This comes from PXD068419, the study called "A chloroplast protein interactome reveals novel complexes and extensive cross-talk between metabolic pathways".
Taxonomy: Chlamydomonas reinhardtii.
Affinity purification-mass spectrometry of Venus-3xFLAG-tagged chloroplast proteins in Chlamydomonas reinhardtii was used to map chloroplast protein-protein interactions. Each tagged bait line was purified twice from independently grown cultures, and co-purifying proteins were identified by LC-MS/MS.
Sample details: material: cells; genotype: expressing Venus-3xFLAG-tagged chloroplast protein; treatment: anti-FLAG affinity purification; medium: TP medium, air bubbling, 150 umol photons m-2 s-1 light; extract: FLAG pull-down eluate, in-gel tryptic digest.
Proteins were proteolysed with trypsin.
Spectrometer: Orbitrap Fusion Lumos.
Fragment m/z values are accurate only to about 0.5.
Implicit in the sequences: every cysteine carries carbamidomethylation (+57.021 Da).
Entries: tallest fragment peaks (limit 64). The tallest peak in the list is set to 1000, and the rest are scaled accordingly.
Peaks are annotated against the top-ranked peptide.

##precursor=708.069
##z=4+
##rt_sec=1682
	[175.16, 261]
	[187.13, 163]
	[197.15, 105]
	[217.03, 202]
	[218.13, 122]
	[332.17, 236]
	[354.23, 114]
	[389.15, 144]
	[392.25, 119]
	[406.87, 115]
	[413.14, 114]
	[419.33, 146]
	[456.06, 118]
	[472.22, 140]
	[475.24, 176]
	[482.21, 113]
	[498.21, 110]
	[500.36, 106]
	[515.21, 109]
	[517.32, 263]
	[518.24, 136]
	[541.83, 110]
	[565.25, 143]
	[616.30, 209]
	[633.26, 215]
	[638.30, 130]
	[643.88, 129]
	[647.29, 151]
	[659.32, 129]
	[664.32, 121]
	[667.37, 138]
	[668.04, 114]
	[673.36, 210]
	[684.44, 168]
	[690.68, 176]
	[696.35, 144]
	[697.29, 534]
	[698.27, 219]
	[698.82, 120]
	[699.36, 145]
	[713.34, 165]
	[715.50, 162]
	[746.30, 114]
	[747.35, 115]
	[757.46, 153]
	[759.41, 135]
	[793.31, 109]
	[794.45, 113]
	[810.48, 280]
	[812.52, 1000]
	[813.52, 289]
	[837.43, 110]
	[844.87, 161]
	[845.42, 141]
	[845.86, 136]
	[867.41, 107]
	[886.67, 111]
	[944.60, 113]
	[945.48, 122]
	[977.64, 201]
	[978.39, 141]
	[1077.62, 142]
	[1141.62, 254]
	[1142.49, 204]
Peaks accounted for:
y1 175.16
y3 389.15
y7++ 406.87
y4 517.32
b4-NH3 or y10++ 565.25
y5 616.30
y12++ 673.36
b5 697.29
b5 M+1 698.27
y6 715.50
b13++ or b6-NH3 793.31
y7 812.52
y7 M+1 813.52
y15++ 844.87
Suggested sequence: M(ox)RYDDLTDDVDETDGEMPVVKVDR, 99%
Modified residues: oxidation on M1
Elemental formula: C116H185N31O47S2
Backbone bonds with an ion: 9 of 23
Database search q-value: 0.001
Source protein: Translation initiation factor IF-3 (CHLRE_01g001550v5, A0A2K3E4Q0)
Residues: 262-285
Organism: Chlamydomonas reinhardtii
Observed mass: 2828.247 Da
Residues whose order the peaks leave open: M1-D5, L6-D9, V10-E12, T13-M17, V22-D23